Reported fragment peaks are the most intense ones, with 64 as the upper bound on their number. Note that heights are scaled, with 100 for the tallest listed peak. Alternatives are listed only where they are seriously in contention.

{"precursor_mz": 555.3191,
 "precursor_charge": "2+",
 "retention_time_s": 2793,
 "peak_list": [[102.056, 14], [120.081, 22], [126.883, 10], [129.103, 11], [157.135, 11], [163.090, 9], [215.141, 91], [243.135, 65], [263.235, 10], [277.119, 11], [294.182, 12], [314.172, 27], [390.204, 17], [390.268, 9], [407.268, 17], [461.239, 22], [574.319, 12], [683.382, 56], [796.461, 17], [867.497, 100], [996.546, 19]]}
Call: LEAIFELFK (prob. 99%)
Mods: none | Mass error: +6.1 ppm | Intensity explained: 91% | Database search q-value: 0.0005 | Protein: Carbon monoxide dehydrogenase (SAMN02745219_00981, A0A1M6DNC7) | Observed mass: 1108.624 Da | Order not shown by the fragments: F8-K9
Fragment matches:
867.497	y7
215.141	a2
243.135	b2
683.382	y5
314.172	b3
461.239	int(EAIF)
120.081	imm F
996.546	y8
796.461	y6
390.204	int(IFE)
407.268	y3
102.056	imm E
294.182	y2
574.319	b5
277.119	int(FE)
129.103	y1-H2O

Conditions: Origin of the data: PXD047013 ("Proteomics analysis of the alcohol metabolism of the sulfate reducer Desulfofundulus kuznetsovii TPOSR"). Taxonomy: Desulfofundulus sp. TPOSR. Conditions of this sample: strain: TPOSR (DSM 110707); genome: GCF_011393055.1; material: cells; treatment: lactate (20 mM) as electron donor; time: mid-exponential phase. Digestion of the proteins employed trypsin. The instrument in this experiment was Orbitrap Exploris 480; ions were fragmented by HCD.